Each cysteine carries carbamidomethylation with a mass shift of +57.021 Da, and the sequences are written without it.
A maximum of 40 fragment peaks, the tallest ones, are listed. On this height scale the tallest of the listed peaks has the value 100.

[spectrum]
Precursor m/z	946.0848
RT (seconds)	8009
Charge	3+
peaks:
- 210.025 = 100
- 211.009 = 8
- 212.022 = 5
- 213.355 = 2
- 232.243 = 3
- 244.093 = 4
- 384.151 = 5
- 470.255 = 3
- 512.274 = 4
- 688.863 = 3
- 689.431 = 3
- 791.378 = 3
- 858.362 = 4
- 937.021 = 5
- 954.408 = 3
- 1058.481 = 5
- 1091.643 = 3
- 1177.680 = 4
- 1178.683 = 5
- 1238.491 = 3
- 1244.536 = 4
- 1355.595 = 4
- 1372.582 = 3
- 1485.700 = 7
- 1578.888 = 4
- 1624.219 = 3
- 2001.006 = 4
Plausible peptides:
  ASDGADADGYTVDILQDALSSEDNEKH [about even]
Neutral mass: 2835.233 Da
Assigned peaks: 384.151: b5-H2O, 791.378: y14-NH3 2+, 858.362: y7, 1058.481: y9, 1238.491: b13, 1244.536: y11, 1355.595: y12-NH3, 1372.582: y12, 1485.700: y13

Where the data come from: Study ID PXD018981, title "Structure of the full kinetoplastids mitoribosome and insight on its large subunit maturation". Species listed for the study: Leishmania tarentolae and Trypanosoma cruzi cruzi. Enzymatic digestion was performed using trypsin. The spectra were recorded on Q Exactive.